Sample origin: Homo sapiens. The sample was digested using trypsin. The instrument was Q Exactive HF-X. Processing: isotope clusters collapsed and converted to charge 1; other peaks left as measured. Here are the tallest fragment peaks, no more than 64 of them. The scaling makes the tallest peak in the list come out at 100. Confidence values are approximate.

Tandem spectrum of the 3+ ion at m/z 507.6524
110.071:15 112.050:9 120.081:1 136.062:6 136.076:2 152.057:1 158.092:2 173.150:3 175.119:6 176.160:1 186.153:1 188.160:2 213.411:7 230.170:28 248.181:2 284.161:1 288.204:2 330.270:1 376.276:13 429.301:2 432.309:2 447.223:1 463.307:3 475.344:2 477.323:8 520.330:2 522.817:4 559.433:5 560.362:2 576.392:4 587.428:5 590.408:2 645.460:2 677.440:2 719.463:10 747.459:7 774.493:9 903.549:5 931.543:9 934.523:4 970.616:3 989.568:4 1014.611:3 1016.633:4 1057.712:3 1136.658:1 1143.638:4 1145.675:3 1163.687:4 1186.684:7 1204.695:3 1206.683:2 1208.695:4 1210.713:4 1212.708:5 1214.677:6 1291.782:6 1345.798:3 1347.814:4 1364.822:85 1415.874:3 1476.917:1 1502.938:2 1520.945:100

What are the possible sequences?
1. (+229.16)-K(+229.16)C(+57.02)PSLTK(+229.16)	99%

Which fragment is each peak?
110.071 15 ?
112.050 9 ?
120.081 1 ?
136.062 6 ?
136.076 2 ?
152.057 1 ?
158.092 2 ?
173.150 3 ?
175.119 6 ?
176.160 1 ?
186.153 1 ?
188.160 2 ?
213.411 7 ?
230.170 28 cleaved tag
248.181 2 ?
284.161 1 ?
288.204 2 ?
330.270 1 ?
376.276 13 y1
429.301 2 ?
432.309 2 ?
447.223 1 ?
463.307 3 ?
475.344 2 ?
477.323 8 y2
520.330 2 ?
522.817 4 b5^2
559.433 5 a1
560.362 2 ?
576.392 4 ?
587.428 5 b1
590.408 2 y3
645.460 2 ?
677.440 2 y4
719.463 10 a2
747.459 7 b2
774.493 9 y5
903.549 5 a4
931.543 9 b4
934.523 4 y6
970.616 3 ?
989.568 4 ?
1014.611 3 ?
1016.633 4 ?
1057.712 3 ?
1136.658 1 ?
1143.638 4 ?
1145.675 3 b6
1163.687 4 ?
1186.684 7 ?
1204.695 3 ?
1206.683 2 ?
1208.695 4 ?
1210.713 4 ?
1212.708 5 ?
1214.677 6 ?
1291.782 6 ?
1345.798 3 ?
1347.814 4 ?
1364.822 85 ?
1415.874 3 ?
1476.917 1 ?
1502.938 2 ?
1520.945 100 precursor

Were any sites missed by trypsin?
1, after K1.

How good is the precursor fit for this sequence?
The computed m/z is 507.6528; the error is therefore -0.7 ppm.